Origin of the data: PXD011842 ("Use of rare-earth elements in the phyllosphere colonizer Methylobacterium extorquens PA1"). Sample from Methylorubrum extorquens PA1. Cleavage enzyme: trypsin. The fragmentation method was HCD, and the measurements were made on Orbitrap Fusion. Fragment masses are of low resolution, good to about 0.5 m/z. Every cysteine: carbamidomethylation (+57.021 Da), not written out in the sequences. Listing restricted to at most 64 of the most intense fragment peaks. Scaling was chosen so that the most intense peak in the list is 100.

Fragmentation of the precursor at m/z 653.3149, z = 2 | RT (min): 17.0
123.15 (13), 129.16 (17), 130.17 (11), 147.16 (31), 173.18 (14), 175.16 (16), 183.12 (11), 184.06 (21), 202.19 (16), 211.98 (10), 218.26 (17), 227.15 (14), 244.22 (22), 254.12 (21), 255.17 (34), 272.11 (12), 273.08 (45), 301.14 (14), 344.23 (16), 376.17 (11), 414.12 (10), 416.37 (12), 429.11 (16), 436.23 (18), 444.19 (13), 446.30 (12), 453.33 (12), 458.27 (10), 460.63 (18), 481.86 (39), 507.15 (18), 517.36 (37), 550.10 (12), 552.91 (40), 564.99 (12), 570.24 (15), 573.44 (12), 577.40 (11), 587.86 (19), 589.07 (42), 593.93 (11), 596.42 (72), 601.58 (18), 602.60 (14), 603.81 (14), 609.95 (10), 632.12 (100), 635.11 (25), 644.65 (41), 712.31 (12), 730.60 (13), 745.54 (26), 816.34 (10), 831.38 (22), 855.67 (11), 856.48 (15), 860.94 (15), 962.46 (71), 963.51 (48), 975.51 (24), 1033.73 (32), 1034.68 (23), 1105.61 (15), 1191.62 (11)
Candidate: [Carbamyl]-ASAAGCGNKDLAK - 85%
PTMs: carbamylation on the N-terminus; Elemental formula: C51H88N18O20S; Calculated mass: 1304.6143 Da; Mass error: +0.7 ppm; Explained intensity: 49%; Bonds covered: 10 of 12; Measured neutral mass: 1304.615 Da; Order taken from the database: G7-K9
Annotation:
  129.16 y(1)-18
  147.16 y(1)
  184.06 b(2)-18
  202.19 b(2)
  218.26 y(2)
  255.17 b(3)-18
  273.08 b(3)
  344.23 b(4)
  446.30 y(4)
  453.33 y(8)^2
  481.86 y(9)^2
  517.36 y(10)^2
  552.91 y(11)^2
  596.42 y(12)^2
  644.65 p-18^2
  745.54 y(7)
  962.46 y(9)
  963.51 y(9)+i
  975.51 b(10)
  1033.73 y(10)
  1034.68 y(10)+i
  1191.62 y(12)